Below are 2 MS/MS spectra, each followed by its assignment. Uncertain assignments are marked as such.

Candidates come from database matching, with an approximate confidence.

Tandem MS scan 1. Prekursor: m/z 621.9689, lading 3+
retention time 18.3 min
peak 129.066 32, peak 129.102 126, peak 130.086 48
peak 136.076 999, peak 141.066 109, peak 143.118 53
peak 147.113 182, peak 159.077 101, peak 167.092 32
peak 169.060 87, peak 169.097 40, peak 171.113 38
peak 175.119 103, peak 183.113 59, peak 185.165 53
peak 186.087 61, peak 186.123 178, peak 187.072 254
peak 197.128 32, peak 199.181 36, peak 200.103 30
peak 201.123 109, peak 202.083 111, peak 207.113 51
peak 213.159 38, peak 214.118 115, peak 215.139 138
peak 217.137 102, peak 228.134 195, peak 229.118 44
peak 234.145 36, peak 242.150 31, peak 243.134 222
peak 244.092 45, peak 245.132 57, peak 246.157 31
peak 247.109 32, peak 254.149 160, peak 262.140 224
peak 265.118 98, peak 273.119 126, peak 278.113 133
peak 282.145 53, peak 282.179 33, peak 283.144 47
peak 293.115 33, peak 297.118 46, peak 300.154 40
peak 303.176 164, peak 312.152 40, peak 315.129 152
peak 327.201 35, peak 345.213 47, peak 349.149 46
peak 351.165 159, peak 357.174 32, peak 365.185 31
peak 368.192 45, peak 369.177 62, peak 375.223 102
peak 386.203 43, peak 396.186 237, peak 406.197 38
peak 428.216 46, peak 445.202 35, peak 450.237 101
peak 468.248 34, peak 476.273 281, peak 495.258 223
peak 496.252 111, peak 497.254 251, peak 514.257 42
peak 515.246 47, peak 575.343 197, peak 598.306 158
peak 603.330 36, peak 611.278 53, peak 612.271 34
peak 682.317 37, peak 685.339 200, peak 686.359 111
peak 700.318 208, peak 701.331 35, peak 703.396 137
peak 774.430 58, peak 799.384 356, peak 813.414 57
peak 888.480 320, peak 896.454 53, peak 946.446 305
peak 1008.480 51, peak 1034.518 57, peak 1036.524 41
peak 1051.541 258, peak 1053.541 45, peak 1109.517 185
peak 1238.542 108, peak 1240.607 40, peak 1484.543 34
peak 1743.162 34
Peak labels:
- 175.119: y1 +R
- 246.157: y2 +A
- 303.176: y3 +G
- 497.254: y4 +H(cam)
- 598.306: y5 +T
- 685.339: y6 +S
- 799.384: y7 +N
- 946.446: y8 +F
- 1109.517: y9 +Y
- 1238.542: y10 +E
- 187.072: b2 +EG
- 300.154: b3 +L
- 611.278: y10-NH3(2+)
- 169.060: b2-H2O
- 282.145: b3-H2O
- 396.186: b4-H2O
- 495.258: b5-H2O
- 159.077: a2
- 327.201: int(LNV)
- 349.149: int(FNS)
- 406.197: int(LEY)
- 136.076: imm Y
Rank 1: EGLNVLEYFNSTH(cam)GAR (confidence 90%)

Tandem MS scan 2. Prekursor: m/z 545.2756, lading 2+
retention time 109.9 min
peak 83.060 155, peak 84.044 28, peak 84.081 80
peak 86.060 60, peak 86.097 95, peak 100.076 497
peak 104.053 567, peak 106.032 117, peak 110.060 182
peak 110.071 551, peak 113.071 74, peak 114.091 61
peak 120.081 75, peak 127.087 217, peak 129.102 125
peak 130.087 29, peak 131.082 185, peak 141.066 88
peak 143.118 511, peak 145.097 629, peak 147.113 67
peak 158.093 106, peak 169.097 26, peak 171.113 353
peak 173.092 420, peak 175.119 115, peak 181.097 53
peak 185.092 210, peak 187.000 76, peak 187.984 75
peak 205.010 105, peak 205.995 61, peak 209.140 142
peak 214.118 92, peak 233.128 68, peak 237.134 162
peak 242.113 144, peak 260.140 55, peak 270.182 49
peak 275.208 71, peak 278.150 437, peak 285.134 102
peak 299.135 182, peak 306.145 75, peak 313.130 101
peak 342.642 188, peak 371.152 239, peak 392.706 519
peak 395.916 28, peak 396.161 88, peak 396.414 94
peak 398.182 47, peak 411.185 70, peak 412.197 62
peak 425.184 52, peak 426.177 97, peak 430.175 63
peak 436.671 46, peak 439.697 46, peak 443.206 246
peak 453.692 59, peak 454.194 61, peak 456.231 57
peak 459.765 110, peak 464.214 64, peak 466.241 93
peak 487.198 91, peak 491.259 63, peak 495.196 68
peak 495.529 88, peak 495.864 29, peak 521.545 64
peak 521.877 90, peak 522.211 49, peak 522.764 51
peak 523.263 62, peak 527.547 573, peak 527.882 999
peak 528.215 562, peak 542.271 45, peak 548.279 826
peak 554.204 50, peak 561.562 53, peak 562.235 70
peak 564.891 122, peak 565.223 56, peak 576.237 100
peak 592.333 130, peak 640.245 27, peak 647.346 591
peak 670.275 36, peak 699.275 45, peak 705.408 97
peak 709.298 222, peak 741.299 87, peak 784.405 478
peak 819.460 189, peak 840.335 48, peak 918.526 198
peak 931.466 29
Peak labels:
- 175.119: y1 +R
- 491.259: y5
- 548.279: y6 +G
- 647.346: y7 +V
- 784.405: y8 +H
- 392.706: y8(2+)
- 931.466: y9 +F
- 466.241: y9(2+)
- 306.145: b2 +(cam)-TF
- 443.206: b3 +H
- 542.271: b4 +V
- 158.093: y1-NH3
- 131.082: a1
- 278.150: a2
- 214.118: int(VGG)
- 110.071: imm H
- 120.081: imm F
Rank 1: (cam)-TFHVGGTASR (confidence 70%)

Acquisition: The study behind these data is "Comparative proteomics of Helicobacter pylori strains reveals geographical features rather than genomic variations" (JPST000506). Proteins were digested with trypsin.